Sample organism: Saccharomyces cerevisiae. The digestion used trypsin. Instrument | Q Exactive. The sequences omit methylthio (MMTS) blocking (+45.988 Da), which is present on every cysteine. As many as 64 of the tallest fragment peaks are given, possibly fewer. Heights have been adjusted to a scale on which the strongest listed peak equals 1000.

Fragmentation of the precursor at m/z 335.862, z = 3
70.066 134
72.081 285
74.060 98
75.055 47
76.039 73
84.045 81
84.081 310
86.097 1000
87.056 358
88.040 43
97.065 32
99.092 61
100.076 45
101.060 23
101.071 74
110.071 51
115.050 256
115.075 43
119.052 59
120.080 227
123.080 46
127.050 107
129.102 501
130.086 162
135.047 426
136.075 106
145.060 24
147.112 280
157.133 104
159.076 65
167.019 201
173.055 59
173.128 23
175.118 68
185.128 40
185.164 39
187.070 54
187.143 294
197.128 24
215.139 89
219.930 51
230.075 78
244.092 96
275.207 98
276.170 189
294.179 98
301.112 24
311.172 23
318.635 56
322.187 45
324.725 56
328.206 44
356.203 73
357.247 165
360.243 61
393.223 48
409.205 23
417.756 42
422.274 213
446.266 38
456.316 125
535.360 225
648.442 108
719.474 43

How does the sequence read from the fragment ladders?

A neutral mass of 1004.564 Da follows from the precursor at m/z 335.862 with charge 3+.

y ladder, read from the C-terminal end, beginning with water plus a proton (19.018):
y1 147.112: +128.094 = K
y2 275.207: +128.095 = K
y3 422.274: +147.067 = F
y4 535.360: +113.086 = L/I
y5 648.442: +113.082 = L/I
y6 719.474: +71.032 = A
From the final y ion to the full peptide (MH+): 286.10 = residues not identified by this step

These singly charged ions give only part of the sequence: (286.10 Da)ALLFKK. L is written for L/I.

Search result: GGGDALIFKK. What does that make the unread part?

286.10: GGGD, 286.091 by calculation
Peptide mass: 1004.565 Da (calculated).

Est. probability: 0.99
Assigned peaks: y_1²⁺ at 74.060, immonium K-NH3 at 84.081, immonium L/I at 86.097, a_2 at 87.056, immonium D at 88.040, b_2 at 115.050, immonium F at 120.080, y_1-H2O at 129.102, y_1-NH3 at 130.086, int. GD-CO at 145.060, y_1 at 147.112, int. AL-CO at 157.133, int. DA-CO at 159.076, int. GD at 173.055, int. AL at 185.128, int. DA at 187.070, int. GGD at 230.075, int. GDA at 244.092, y_2 at 275.207, int. FK at 276.170, int. GGDA at 301.112, y_5²⁺ at 324.725, y_6²⁺ at 360.243, y_7²⁺ at 417.756, y_3 at 422.274, y_8²⁺ at 446.266, y_4 at 535.360, y_5 at 648.442, y_6 at 719.474